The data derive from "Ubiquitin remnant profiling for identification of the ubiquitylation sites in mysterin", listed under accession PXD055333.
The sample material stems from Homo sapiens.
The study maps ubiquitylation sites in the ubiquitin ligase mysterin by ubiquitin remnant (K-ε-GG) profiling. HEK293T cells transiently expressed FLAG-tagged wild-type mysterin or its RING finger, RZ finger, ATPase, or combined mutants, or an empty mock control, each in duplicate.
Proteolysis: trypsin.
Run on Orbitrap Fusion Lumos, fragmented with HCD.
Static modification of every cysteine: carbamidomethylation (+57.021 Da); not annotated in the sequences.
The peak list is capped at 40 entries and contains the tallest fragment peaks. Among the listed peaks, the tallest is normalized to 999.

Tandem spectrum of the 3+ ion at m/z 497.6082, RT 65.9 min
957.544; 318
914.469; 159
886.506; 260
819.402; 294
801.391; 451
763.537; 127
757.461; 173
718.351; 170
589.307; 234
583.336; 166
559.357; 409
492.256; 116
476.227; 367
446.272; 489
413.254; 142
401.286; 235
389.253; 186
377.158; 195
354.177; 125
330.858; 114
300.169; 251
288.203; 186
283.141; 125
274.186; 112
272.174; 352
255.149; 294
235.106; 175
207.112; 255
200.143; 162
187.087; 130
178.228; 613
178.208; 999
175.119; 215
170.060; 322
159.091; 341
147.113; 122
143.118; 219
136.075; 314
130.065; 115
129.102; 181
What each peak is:
m/z 136.075: imm Y
m/z 159.091: imm W
m/z 175.119: y1+
m/z 272.174: a2+
m/z 288.203: y2+
m/z 300.169: b2+
m/z 401.286: y3+
m/z 757.461: y5+
m/z 886.506: y6+
m/z 957.544: y7+
Interpretation: WLAYAENK[+114.0429]LIR
Confidence: 0.99
Competing matches: nothing close
Mods: a diglycine remnant of ubiquitin on K8
Molecular formula: C69H107N19O18
Calculated monoisotopic mass: 1489.8041 Da
Error: -0.9 ppm
Explained intensity: 26%
Bonds covered: 7 of 10
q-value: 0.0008
From protein: BCAS3 microtubule associated cell migration factor (BCAS3, Q9H6U6)
Residues: 239-249
Species: Homo sapiens
Measured neutral mass: 1489.803 Da
Residues the ladder does not order: W1-L2, A3-Y4, N7-K8